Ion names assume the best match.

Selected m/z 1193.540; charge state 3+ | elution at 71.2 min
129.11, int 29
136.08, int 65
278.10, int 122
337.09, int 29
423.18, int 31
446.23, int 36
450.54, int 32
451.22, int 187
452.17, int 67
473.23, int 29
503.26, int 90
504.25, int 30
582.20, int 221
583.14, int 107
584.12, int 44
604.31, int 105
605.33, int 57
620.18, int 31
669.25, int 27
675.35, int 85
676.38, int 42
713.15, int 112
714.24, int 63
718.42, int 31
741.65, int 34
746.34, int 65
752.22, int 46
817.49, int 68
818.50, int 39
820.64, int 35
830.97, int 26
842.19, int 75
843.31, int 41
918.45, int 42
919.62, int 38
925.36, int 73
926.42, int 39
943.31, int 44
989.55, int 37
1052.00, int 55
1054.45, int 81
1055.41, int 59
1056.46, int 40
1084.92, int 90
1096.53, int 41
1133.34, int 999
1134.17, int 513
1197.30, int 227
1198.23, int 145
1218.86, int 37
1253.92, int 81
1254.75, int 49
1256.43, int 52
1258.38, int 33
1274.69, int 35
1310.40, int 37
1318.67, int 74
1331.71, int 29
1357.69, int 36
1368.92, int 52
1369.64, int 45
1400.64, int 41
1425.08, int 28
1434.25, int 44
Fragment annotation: {"1133.34": "y27²⁺", "1197.30": "y28²⁺", "604.31": "y6", "503.26": "y5", "1084.92": "y26²⁺", "675.35": "y7", "1253.92": "y29²⁺", "817.49": "y9", "136.08": "Imm-Y", "746.34": "y8", "1368.92": "y31²⁺", "918.45": "y10", "676.38": "y7 M+1", "818.50": "y9 M+1", "989.55": "y11", "446.23": "y4", "1274.69": "y15", "504.25": "y5 M+1", "129.11": "y1-H2O", "1331.71": "y16", "830.97": "y21²⁺"}
Peptide matches:
1) [+43.0058]-MYNMMETELKPPGPQQASGGGGGGGNATAAATGGNQK | good, 85%
Molecular formula: C145H232N46O54S3; Monoisotopic mass: 3577.5984 Da; Explained intensity: 43%; Cleavages seen: 16 of 36; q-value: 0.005; Species: Mus musculus; Order not shown by the fragments: M1-E6, T7-E8, P12-Q16, A17-G21, G23-N26, G34-K37

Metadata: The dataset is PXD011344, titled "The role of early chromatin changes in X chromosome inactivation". organism=Mus musculus. Proteolytic enzyme: trypsin. Tandem mass spectra were obtained on Orbitrap Fusion by means of HCD fragmentation. The fragment scans are low resolution (about ±0.5 m/z).